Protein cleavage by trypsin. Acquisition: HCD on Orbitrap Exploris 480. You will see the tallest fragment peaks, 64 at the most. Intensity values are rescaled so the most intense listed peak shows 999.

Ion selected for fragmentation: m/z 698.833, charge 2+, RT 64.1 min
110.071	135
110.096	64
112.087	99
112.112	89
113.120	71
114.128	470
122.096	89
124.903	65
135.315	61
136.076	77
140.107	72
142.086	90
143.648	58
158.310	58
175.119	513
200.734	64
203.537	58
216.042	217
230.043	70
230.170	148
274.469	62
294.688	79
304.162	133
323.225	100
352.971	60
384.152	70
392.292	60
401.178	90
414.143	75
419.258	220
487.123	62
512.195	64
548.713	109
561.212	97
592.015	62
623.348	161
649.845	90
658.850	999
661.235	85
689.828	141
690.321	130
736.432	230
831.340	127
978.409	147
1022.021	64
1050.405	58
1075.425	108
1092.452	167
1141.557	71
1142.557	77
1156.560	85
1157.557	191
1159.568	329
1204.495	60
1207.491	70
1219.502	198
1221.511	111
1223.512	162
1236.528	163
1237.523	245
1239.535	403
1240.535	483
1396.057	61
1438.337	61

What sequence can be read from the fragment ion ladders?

At charge 2+, a precursor m/z of 698.833 gives a neutral mass of 1395.651 Da.

y series (read from the C-terminus; start 19.018, water plus a proton):
y1 175.119: +156.101 = R
y2 304.162: +129.043 = E
y(n) 661.235: +357.073 = a gap (residues unknown)
y(n) 831.340: +170.105 = possibly A + V, or G + L/I (order not shown)
y(n) 978.409: +147.069 = F
Gap from the last y ion to MH+: 418.25 = N with the terminal +304.21

b ladder, starting at 1.007 for a proton, read from the N-terminus:
b1 419.258: +418.251 = N with the terminal +304.21
b3 623.348: +204.090 = possibly F + G (order not shown)
b4 736.432: +113.084 = L/I

The complement of y 831.340 lies 57.02 from b 623.348: G

These singly charged ions give only part of the sequence: [TMTpro]-NFGL[357.073]ER. Leu and Ile weigh the same, so both are written L.

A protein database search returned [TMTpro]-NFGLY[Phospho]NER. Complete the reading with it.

Y[Phospho]N accounts for the 357.073 gap (calc. 357.073).
Whole peptide: calculated 1395.651 Da, measured 1395.651.

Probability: 99%
Peaks accounted for:
y1+: 175.119
b4+: 736.432
b1+: 419.258
immonium Y(ph): 216.042
b3+: 623.348
y7+: 978.409
precursor-H2O++: 689.828
y2+: 304.162
precursor-NH3++: 690.321
y6+: 831.340
immonium R-NH3: 112.087
FGLY[Phospho] internal: 561.212
y3-NH3+: 401.178
precursor-H3PO4++: 649.845
y4+: 661.235
immonium Y: 136.076
GLY[Phospho] internal: 414.143
Y[Phospho]NE internal: 487.123